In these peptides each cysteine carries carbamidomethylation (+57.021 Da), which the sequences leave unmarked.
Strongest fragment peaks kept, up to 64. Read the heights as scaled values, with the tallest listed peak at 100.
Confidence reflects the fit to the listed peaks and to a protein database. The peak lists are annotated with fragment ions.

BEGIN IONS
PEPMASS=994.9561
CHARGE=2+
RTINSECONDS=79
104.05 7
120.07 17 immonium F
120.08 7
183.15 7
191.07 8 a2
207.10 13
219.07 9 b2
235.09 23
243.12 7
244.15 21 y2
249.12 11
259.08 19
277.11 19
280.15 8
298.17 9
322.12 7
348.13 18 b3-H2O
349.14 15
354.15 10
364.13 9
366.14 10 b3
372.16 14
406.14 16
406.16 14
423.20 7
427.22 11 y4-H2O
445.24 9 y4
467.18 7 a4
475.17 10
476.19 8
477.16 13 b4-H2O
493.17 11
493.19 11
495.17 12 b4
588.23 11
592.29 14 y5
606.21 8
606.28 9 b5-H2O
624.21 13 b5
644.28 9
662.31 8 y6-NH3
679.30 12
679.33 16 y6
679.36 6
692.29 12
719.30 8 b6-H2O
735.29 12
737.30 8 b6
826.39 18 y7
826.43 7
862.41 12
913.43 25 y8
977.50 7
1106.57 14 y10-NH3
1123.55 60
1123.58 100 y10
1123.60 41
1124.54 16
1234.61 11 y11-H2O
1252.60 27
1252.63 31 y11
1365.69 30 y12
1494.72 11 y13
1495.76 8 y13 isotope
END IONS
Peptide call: MSFEELEPLSFSFNSPK (confident)
Modified residues: none; Formula: C91H133N19O29S; Calculated monoisotopic mass: 1987.9237 Da; Precursor error: -13.1 ppm; Share of listed intensity explained: 48%; Cleavages seen: 12 of 16; Organism: Helicobacter pylori; Measured neutral mass: 1987.898 Da

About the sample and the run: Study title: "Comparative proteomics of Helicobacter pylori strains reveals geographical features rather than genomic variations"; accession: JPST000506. Bacterial cell lysates digested with trypsin, with phosphopeptide analysis; LC-MS/MS on Q Exactive and TripleTOF 5600 instruments. Sample conditions: organism: Helicobacter pylori. Digestion enzyme: trypsin. Fragment masses are of low resolution, good to about 0.5 m/z.